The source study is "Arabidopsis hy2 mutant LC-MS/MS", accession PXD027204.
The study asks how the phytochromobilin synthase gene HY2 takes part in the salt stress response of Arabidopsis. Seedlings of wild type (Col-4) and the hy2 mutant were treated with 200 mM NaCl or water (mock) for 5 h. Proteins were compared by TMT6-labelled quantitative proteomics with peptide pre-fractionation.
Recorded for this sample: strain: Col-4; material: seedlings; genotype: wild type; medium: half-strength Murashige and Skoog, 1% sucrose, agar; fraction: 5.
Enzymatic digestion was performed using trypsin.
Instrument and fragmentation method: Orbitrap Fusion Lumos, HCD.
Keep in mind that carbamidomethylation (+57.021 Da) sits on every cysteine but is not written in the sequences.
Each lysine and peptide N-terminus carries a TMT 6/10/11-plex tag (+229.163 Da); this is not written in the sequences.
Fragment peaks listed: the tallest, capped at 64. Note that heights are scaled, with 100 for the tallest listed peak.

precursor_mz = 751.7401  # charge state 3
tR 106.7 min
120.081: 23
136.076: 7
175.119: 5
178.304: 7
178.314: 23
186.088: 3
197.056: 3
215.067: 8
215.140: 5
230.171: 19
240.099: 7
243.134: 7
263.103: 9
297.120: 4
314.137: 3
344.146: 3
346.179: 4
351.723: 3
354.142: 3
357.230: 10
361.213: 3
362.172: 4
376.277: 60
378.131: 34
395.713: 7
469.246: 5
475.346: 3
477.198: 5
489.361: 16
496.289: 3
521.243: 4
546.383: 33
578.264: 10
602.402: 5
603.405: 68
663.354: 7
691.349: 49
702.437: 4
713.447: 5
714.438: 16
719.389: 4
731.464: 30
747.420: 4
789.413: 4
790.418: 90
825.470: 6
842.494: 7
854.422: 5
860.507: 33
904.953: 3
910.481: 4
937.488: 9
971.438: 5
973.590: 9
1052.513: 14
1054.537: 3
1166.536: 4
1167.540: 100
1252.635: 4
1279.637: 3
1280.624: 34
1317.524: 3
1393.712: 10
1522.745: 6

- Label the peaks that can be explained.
  imm(F) (120.081), QG internal (186.088), LE-CO internal (215.140), cleaved tag (230.171), LE internal (243.134), FD internal (263.103), DDL internal (344.146), b1 (361.213), VFD internal (362.172), y1 (376.277), FDD internal (378.131), VFDD internal (477.198), y2 (489.361), b2 (521.243), y3 (546.383), b3 (578.264), y4 (603.405), a4 (663.354), b4 (691.349), y5-NH3 (714.438), y5 (731.464), b5 (790.418), y6-H2O (842.494), y6 (860.507), b6 (937.488), y7 (973.590), b7 (1052.513), b8 (1167.540), a9 (1252.635), b9 (1280.624), b10 (1393.712), b11 (1522.745)

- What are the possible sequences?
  {"MCGLVFDDLLEQGGLK": "confident, 99%"}

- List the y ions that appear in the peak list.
  y1, y2, y3, y4, y5, y6 and y7.

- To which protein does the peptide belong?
  Phosphoserine aminotransferase 2, chloroplastic (PSAT2, Q9SHP0), residues 307 to 322; number of other genes with the same peptide: 3.

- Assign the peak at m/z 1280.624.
  m/z 1280.624, ion b9, the first 9 residues (MCGLVFDDL), charge 1+.